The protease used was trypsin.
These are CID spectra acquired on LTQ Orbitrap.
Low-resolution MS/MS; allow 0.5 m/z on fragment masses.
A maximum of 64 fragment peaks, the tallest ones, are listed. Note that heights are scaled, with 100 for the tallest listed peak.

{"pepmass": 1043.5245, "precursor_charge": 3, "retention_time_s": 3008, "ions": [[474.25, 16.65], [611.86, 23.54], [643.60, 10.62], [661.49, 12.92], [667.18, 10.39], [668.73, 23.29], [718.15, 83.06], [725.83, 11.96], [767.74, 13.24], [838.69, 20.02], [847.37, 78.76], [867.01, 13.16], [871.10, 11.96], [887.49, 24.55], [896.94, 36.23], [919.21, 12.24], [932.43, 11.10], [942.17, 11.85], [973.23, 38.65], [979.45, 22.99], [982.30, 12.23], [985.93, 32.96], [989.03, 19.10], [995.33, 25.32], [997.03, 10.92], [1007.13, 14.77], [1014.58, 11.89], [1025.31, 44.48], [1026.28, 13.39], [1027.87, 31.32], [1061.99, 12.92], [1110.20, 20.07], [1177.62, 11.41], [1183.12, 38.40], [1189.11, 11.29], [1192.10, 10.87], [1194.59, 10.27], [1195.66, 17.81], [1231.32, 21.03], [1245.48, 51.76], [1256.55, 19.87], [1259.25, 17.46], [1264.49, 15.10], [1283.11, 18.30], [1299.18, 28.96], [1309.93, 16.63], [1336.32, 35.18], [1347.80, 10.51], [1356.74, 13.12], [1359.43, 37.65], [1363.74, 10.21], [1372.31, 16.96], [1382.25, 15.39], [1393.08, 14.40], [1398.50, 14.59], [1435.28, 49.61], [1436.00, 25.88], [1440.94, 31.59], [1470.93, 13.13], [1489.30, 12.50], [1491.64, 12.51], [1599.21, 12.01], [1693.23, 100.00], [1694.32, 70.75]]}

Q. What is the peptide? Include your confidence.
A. HC(+57.02)QQNVDDILLVPEGQVC(+57.02)GTIIDLYTK (confidence 0.99)

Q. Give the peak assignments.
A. 668.73 is b11++, 718.15 is b12++, 847.37 is y15++, 896.94 is y16++, 973.23 is b17++, 997.03 is b8+, 1110.20 is b9+, 1183.12 is y10+, 1189.11 is b21++, 1231.32 is y22++, 1245.48 is b22++, 1264.49 is y11-H2O+, 1336.32 is b11+, 1359.43 is b24++, 1435.28 is b12+, 1440.94 is b25++, 1491.64 is b26++

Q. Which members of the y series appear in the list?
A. y10, y15, y16 and y22.

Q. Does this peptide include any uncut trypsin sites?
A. Missed sites: 0.